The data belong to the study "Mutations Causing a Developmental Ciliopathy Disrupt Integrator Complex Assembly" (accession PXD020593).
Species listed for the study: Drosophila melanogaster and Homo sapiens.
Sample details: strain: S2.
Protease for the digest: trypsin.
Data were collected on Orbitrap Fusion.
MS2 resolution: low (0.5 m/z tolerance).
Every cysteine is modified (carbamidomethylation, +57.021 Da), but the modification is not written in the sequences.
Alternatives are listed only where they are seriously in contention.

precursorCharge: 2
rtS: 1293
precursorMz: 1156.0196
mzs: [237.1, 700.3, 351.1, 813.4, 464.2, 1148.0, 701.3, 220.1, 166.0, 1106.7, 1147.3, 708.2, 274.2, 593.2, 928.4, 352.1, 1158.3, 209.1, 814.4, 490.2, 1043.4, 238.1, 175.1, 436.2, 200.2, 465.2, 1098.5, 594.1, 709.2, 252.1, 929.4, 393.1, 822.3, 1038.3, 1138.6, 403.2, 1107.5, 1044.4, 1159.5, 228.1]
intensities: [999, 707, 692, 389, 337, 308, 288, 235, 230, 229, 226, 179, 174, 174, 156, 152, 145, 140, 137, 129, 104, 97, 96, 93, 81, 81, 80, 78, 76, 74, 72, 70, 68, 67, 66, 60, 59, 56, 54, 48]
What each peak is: y1 +R 175.1 | y2 +V 274.2 | y3 +E 403.2 | y4 +S 490.2 | y6 +PL 700.3 | y7 +L 813.4 | y8 +D 928.4 | y9 +D 1043.4 | y19^2 1106.7 | b2 +VH 237.1 | b3 +N 351.1 | b4 +I 464.2 | b5 +E 593.2 | b6 +D 708.2 | b7 +N 822.3 | b9 +TD 1038.3 | a2 209.1 | a4 436.2 | precursor-H2O^2 1147.3 | precursor-NH3^2 1148.0 | b3 13C 352.1 | b4 13C 465.2 | b5 13C 594.1 | y6 13C 701.3 | b6 13C 709.2 | y7 13C 814.4 | y8 13C 929.4 | y9 13C 1044.4
Best hit: VHNIEDNTDDDDDLPLSEVR, probability 99%
Intensity explained: 83%
Bonds covered: 16 of 19
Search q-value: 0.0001
From protein: Integrator complex subunit 3 (IntS3, Q7PLS8)
Measured neutral mass: 2310.025 Da